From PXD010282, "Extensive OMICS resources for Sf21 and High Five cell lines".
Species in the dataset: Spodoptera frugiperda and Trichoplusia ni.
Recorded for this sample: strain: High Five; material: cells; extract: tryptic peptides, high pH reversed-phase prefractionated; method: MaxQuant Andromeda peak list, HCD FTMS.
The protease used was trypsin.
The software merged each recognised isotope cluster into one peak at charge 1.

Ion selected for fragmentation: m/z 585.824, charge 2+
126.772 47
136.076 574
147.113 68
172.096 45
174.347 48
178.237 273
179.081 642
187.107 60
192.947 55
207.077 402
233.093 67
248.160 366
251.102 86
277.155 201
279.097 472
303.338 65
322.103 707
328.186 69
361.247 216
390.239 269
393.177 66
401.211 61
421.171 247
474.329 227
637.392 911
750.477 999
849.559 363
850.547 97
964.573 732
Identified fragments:
* 147.113 = y1
* 248.160 = y2
* 361.247 = y3
* 474.329 = y4
* 637.392 = y5
* 750.477 = y6
* 964.573 = y8
* 207.077 = b1
* 322.103 = b2
* 421.171 = b3
* 179.081 = a1
* 393.177 = a3
* 277.155 = int(IY)
* 328.186 = int(DVI)
* 390.239 = int(IYL)
* 136.076 = imm(Y)
Peptide call: (+43.01)-YDVIYLITK
Confidence: 0.85
Monoisotopic mass: 1169.6332 Da | Cleavages seen: 8 of 8 | Measured neutral mass: 1169.633 Da